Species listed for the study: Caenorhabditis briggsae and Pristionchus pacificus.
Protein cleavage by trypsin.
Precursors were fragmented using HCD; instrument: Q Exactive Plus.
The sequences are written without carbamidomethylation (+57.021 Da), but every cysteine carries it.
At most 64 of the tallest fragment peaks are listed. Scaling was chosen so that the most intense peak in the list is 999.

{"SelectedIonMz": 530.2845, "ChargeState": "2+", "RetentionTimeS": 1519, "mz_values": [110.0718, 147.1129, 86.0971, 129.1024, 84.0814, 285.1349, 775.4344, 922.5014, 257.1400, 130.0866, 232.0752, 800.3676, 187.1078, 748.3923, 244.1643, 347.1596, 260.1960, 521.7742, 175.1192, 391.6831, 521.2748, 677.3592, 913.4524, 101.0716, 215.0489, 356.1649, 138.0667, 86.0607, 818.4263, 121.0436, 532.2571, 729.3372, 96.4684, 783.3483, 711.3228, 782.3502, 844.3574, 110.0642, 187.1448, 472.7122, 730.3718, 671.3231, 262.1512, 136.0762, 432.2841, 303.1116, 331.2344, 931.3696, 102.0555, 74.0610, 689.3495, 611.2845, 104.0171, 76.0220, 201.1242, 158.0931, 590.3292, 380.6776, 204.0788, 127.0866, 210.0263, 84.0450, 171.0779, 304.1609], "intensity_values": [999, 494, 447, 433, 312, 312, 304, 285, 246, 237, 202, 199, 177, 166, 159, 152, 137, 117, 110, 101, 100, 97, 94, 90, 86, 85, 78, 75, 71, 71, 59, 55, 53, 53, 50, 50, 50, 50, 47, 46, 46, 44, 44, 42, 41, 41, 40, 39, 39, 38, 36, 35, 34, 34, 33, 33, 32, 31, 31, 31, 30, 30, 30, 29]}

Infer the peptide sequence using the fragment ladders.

The 2+ precursor at m/z 530.2845 corresponds to a neutral mass of 1058.554 Da.

Reading from the C-terminal end, the y series starts at water plus a proton (19.018):
y1 147.1129: +128.0951 = K
y2 260.1960: +113.0831 = L/I
y3 331.2344: +71.0384 = A
y4 432.2841: +101.0497 = T
y(n) 775.4344: +343.1503 = an unread stretch
y(n) 922.5014: +147.0670 = F
From the last y ion to the intact peptide (MH+): 137.06 = H

b series read N-terminus first; origin at a proton (1.007):
b2 285.1349: +284.1276 = a mass that would fit F + H
b(n) 729.3372: +444.2023 = an unread stretch
b(n) 800.3676: +71.0304 = A
b(n) 913.4524: +113.0848 = L/I
How far from the last b ion to MH+ minus water? 128.10 = K

So far the sequence reads HF<343.1503>TALK, with masses in place of the unread parts. Each L may be isoleucine.

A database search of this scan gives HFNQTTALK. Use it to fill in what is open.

NQT accounts for the 343.1503 gap (calc. 343.149).
Peptide mass: 1058.551 Da (calculated).

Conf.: 0.99
Identified fragments:
| m/z | ion |
|---|---|
| 74.0610 | T immonium |
| 84.0450 | Q-NH3 immonium |
| 84.0814 | K-NH3 immonium |
| 86.0971 | L/I immonium |
| 101.0716 | Q immonium |
| 110.0718 | H immonium |
| 129.1024 | y1-H2O |
| 130.0866 | y1-NH3 |
| 147.1129 | y1 |
| 257.1400 | a2 |
| 260.1960 | y2 |
| 285.1349 | b2 |
| 331.2344 | y3 |
| 356.1649 | b6-H2O++ |
| 391.6831 | b7-H2O++ |
| 432.2841 | y4 |
| 521.2748 | prec-H2O++ |
| 521.7742 | prec-NH3++ |
| 711.3228 | b6-H2O |
| 729.3372 | b6 |
| 775.4344 | y7 |
| 782.3502 | b7-H2O |
| 783.3483 | b7-NH3 |
| 800.3676 | b7 |
| 913.4524 | b8 |
| 922.5014 | y8 |